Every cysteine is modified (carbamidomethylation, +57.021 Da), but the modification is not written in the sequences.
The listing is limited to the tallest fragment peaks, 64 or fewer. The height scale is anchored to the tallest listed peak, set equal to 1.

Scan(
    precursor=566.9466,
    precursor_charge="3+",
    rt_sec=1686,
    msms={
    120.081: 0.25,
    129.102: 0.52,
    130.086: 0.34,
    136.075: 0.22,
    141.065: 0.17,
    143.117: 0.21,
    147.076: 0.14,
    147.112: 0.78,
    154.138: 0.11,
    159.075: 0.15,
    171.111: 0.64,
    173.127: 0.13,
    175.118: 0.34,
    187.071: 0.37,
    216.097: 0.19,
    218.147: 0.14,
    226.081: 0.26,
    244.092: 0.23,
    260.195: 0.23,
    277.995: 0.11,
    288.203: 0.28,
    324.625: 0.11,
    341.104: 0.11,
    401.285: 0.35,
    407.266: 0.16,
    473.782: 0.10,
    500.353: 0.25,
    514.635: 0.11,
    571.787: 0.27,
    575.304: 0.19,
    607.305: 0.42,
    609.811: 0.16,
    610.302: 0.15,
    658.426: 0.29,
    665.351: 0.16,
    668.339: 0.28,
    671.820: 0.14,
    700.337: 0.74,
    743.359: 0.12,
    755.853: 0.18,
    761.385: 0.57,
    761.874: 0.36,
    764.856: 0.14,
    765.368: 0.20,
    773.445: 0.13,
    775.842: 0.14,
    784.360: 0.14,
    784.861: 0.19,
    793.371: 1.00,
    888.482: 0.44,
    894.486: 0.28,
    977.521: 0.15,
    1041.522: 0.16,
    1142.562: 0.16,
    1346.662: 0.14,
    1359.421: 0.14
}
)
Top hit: LGEGEATM(+15.99)TKEEFLK
Estimated probability: 99%
PTMs: oxidation on M8
Formula: C73H119N17O27S
Matched intensity: 61%
Backbone bonds with an ion: 12 of 14
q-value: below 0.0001
From protein: PX domain-containing protein (snx-6, D9PTP5)
Protein positions: 181-195
Protein's organism: Caenorhabditis elegans
Observed mass: 1697.818 Da
Peak annotations:
147.11  y(1)
260.20  y(2)
407.27  y(3)
665.35  y(5)
894.49  y(7)
1041.52  y(8)
1142.56  y(9)
571.79  y(9)²⁺
607.31  y(10)²⁺
671.82  y(11)²⁺
700.34  y(12)²⁺
764.86  y(13)²⁺
793.37  y(14)²⁺
171.11  b(2)
129.10  y(1)-H2O
130.09  y(1)-NH3
977.52  y(8)-CH4SO
575.30  y(10)-CH4SO²⁺
668.34  y(12)-CH4SO²⁺
755.85  y(13)-H2O²⁺
784.36  y(14)-H2O²⁺
784.86  y(14)-NH3²⁺
143.12  a(2)
159.08  internal-GE-CO
187.07  internal-GE
226.08  internal-GEG-H2O
244.09  internal-GEG
120.08  imm(F)

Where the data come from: Sample from Caenorhabditis elegans. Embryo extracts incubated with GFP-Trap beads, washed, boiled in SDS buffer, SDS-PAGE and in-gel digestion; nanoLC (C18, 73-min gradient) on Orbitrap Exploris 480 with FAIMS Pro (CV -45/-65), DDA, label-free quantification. The sample: material: embryos; treatment: heat stress (26 °C); extract: GFP-Trap immunoprecipitation. Digest: trypsin. The instrument was Orbitrap Exploris 480, and the fragmentation method was HCD.